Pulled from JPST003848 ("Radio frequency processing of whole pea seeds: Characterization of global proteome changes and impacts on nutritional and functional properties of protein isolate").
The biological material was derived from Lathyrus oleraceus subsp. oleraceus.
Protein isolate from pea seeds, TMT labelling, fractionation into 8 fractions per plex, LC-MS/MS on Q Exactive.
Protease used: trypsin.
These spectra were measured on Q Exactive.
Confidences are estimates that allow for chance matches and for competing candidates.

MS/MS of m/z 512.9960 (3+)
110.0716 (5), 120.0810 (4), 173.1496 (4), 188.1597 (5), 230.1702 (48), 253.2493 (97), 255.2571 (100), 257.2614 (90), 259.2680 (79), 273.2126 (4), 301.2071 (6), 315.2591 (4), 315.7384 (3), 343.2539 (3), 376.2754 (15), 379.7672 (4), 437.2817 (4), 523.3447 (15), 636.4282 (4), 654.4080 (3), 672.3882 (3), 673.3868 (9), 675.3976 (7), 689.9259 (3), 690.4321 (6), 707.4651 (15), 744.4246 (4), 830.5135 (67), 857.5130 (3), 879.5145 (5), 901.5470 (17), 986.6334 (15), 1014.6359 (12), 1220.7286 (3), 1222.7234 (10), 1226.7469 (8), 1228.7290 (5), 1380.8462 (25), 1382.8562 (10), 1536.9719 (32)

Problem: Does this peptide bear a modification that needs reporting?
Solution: Yes, list a TMT 6/10/11-plex tag on the N-terminus, a TMT 6/10/11-plex tag on K2 and a TMT 6/10/11-plex tag on K8.

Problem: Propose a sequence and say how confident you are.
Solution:
1) [TMT6plex]-AK[TMT6plex]GDALFK[TMT6plex] [high, 99%]

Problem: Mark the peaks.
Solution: 830.5135 = b4, 230.1702 = tag ion, 1536.9719 = precursor, 901.5470 = b5, 986.6334 = a6, 376.2754 = y1, 707.4651 = y4, 523.3447 = y2, 1014.6359 = b6, 690.4321 = y4-NH3, 301.2071 = b1, 879.5145 = y6, 273.2126 = a1, 120.0810 = Imm-F, 636.4282 = y3

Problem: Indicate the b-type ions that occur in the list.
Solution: b1, b4, b5 and b6.